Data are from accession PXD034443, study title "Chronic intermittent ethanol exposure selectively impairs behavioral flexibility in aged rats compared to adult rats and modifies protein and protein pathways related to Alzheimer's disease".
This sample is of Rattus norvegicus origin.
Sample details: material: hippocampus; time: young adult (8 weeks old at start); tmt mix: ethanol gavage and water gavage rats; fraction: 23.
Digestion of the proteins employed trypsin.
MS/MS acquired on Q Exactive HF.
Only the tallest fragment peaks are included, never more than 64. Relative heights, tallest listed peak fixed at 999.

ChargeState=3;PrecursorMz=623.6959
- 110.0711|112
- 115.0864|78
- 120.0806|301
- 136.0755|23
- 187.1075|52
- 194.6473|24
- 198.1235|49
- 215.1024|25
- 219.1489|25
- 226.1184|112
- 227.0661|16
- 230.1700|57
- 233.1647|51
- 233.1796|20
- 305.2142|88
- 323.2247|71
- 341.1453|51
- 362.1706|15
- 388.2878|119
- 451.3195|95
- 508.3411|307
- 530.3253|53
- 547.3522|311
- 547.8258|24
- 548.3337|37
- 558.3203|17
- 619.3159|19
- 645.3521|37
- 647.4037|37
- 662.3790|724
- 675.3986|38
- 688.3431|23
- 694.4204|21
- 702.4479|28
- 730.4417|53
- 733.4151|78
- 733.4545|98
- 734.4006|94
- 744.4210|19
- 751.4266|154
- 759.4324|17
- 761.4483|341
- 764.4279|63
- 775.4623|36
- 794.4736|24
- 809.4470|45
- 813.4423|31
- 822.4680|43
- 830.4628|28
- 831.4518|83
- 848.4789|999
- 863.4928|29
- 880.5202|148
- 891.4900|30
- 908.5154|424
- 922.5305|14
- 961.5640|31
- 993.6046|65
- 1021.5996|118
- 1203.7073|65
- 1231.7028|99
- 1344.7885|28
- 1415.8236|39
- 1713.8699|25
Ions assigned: y1 +K(+304.21) at 451.3195, y2 +G at 508.3411, y4 +QD at 751.4266, y5 +P at 848.4789, y6 +I at 961.5640, b2 +NK(+304.21) at 547.3522, b3 +D at 662.3790, b4 +V at 761.4483, b5 +F at 908.5154, b6 +I at 1021.5996, y4-H2O at 733.4151, y4-NH3 at 734.4006, y5-H2O at 830.4628, y5-NH3 at 831.4518, b2-NH3 at 530.3253, b3-NH3 at 645.3521, b4-NH3 at 744.4210, b5-NH3 at 891.4900, a4 at 733.4545, a5 at 880.5202, a6 at 993.6046, DV-CO internal at 187.1075, PQ-CO internal at 198.1235, DV internal at 215.1024, PQ internal at 226.1184, PQD internal at 341.1453, DVF internal at 362.1706, K(+304.21)D internal at 548.3337, K(+304.21)DV internal at 647.4037, K(+304.21)DVF internal at 794.4736, imm F at 120.0806, whole tag at 305.2142
Call: NK(+304.21)DVFIPQDGK(+304.21) (99%)
Mass error: +0.3 ppm
Matched intensity: 79%